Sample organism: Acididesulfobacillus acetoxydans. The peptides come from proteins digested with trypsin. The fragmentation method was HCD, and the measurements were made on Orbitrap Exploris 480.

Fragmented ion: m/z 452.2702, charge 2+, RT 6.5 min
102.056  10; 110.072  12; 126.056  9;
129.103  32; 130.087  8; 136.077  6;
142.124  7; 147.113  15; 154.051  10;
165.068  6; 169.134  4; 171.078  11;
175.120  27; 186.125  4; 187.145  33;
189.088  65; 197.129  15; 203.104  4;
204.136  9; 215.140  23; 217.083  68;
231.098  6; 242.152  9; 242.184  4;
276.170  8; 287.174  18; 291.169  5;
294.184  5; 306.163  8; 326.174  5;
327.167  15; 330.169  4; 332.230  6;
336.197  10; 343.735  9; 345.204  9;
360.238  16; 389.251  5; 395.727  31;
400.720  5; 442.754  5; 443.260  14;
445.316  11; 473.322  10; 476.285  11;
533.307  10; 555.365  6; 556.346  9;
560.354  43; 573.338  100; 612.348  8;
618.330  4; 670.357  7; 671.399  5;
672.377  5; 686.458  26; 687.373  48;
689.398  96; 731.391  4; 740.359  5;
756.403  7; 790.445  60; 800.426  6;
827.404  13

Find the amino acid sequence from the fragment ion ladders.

Precursor m/z = 452.2702, charge = 2+, neutral mass = 902.526 Da.

Start at 19.018 (water plus a proton) and follow the y series from the C-terminus:
y1 175.120: +156.102 = R
y3 360.238: +185.118 = a gap that fits G + K (order open)
y4 473.322: +113.084 = L/I
y5 560.354: +87.032 = S
y6 689.398: +129.044 = E
y7 790.445: +101.047 = T
Remaining mass between the last y ion and MH+: 113.09 = L/I

These singly charged ions give only part of the sequence: LTESL(185.118 Da)R. Read L as L or I.

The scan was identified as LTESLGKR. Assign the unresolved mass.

- GK: calculated 185.116, observed 185.118
Peptide mass: 902.519 Da (calculated).

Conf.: 0.99
Identified fragments: y1 175.12; y3 360.24; y4 473.32; y5 560.35; y6 689.40; y6++ 345.20; y7 790.45; y7++ 395.73; b2 215.14; y6-NH3 672.38; y6-H2O++ 336.20; b2-H2O 197.13; b3-H2O 326.17; a2 187.15; prec-H2O++ 443.26; ESL internal 330.17; immonium E 102.06